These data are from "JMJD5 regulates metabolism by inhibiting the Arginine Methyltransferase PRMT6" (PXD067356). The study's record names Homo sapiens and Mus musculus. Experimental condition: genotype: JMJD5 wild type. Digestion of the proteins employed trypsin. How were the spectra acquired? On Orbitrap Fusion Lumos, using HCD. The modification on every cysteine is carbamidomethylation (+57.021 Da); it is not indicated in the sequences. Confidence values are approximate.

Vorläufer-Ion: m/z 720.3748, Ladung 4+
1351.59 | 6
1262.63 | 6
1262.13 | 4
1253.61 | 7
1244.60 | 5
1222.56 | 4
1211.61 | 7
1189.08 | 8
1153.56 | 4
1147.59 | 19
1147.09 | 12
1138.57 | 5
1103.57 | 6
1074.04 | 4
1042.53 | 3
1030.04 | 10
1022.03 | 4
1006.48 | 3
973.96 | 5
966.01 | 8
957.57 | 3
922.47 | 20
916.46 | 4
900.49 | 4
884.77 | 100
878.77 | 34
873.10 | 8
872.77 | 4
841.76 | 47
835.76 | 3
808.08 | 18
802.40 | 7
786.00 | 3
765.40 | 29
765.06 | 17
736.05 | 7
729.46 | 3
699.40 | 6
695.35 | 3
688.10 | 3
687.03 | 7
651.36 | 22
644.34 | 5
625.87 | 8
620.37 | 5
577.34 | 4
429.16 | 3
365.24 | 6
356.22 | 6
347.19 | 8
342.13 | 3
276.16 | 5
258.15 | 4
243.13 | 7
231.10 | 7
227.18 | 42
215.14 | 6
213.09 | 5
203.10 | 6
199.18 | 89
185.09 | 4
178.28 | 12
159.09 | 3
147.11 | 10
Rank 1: LLETESFQMNRIDTGWLDRLIAEK
Confidence in the match: 0.99
Modified residues: none
Precursor mass error: +0.2 ppm
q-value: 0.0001
Protein: Acetyl-CoA carboxylase 1 (ACACA, Q13085)
Residues: 597-620
Species: Homo sapiens
Neutral mass: 2877.470 Da
Order not shown by the fragments: N10-D13, T14-W16, L17-D18
Explained peaks: 147.11: y(1), 159.09: Imm-W, 199.18: a(2), 203.10: int ET-CO, 213.09: int ET-H2O, 215.14: int LE-CO, 227.18: b(2), 231.10: int ET, 243.13: int LE, 258.15: y(2)-H2O, 276.16: y(2), 347.19: y(3), 356.22: b(3), 365.24: y(6) 2+, 644.34: y(16) 3+, 651.36: y(11) 2+, 687.03: y(17) 3+, 729.46: y(6), 736.05: y(18) 3+, 765.06: y(19) 3+, 765.40: y(19) 3+ isotope, 802.40: b(7)-H2O, 808.08: y(20) 3+, 841.76: y(21) 3+, 884.77: y(22) 3+, 900.49: y(15) 2+, 922.47: y(23) 3+, 957.57: y(8), 966.01: y(16) 2+, 1030.04: y(17) 2+, 1103.57: y(18) 2+, 1138.57: y(19)-NH3 2+, 1147.09: y(19) 2+, 1147.59: y(19) 2+ isotope, 1153.56: b(19) 2+, 1211.61: y(20) 2+, 1262.13: y(21) 2+, 1262.63: y(21) 2+ isotope